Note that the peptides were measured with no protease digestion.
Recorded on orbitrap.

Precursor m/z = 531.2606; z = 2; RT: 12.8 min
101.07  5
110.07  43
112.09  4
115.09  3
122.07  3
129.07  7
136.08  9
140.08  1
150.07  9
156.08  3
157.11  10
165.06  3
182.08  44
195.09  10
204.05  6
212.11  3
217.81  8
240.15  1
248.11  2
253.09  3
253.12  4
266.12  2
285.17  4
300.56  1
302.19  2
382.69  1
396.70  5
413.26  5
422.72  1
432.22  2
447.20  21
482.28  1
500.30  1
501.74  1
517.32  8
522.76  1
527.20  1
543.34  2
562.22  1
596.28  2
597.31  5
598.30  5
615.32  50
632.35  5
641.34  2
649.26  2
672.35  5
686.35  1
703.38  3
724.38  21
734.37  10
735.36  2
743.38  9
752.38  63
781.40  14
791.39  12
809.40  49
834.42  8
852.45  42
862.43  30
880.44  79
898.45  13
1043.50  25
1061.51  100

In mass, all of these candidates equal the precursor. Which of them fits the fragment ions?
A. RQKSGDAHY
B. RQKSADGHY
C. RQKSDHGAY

C.

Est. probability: 99%
Fragment assignments: 101.07 [imm. Q]; 110.07 [imm. H]; 112.09 [imm. R-NH3]; 129.07 [internal-GA]; 136.08 [imm. Y]; 182.08 [y1]; 195.09 [internal-HG]; 253.09 [internal-DH]; 253.12 [y2]; 266.12 [internal-HGA]; 285.17 [b2]; 413.26 [b3]; 447.20 [y4]; 482.28 [b4-H2O]; 500.30 [b4]; 562.22 [y5]; 597.31 [b5-H2O]; 598.30 [b5-NH3]; 615.32 [b5]; 649.26 [y6]; 734.37 [b6-H2O]; 735.36 [b6-NH3]; 752.38 [b6]; 781.40 [a7]; 791.39 [b7-H2O]; 809.40 [b7]; 852.45 [a8]; 862.43 [b8-H2O]; 880.44 [b8]; 1061.51 [prec]